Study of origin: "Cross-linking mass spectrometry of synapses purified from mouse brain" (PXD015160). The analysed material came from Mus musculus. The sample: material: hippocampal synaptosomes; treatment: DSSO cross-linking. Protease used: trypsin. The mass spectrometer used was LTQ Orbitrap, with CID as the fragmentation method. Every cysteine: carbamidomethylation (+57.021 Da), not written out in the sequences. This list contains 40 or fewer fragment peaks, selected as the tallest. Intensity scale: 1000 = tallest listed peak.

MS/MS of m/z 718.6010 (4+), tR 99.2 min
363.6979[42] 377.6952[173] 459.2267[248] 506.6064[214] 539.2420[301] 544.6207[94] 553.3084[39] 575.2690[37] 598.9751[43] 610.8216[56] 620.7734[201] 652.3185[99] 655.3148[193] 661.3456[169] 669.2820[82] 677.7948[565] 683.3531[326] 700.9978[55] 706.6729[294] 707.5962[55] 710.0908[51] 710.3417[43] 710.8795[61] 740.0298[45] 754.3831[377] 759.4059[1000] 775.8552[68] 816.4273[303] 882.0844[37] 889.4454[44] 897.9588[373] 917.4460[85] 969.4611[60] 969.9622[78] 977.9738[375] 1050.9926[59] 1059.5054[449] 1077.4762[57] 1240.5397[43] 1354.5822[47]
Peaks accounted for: 553.3084: y9^2+ | 610.8216: y10^2+ +D | 661.3456: y11^2+ +T | 710.8795: y12^2+ +V | 759.4059: y13^2+ +P | 506.6064: y13^3+ | 816.4273: y14^2+ +N | 544.6207: y14^3+ | 897.9588: y15^2+ +Y | 598.9751: y15^3+ | 977.9738: y16^2+ +C | 652.3185: y16^3+ | 1059.5054: y17^2+ +Y | 706.6729: y17^3+ | 882.0844: y22^3+ | 655.3148: b6 | 754.3831: b7 +V | 377.6952: b7^2+ | 917.4460: b8 +Y | 459.2267: b8^2+ | 1077.4762: b9 +C | 539.2420: b9^2+ | 1240.5397: b10 +Y | 620.7734: b10^2+ | 1354.5822: b11 +N | 677.7948: b11^2+ | 775.8552: b13^2+ +PV | 889.4454: y15-17^2+ | 969.4611: y16-17^2+ | 1050.9926: y17-17^2+ | 669.2820: b11-17^2+ | 969.9622: y16-17^2+ M+1
ID: ARPSDQVYCYNPVTDSW[+3.9949]STVRPLR (confidence 0.35) / none of these (confidence 0.65)
Measured neutral mass: 2870.375 Da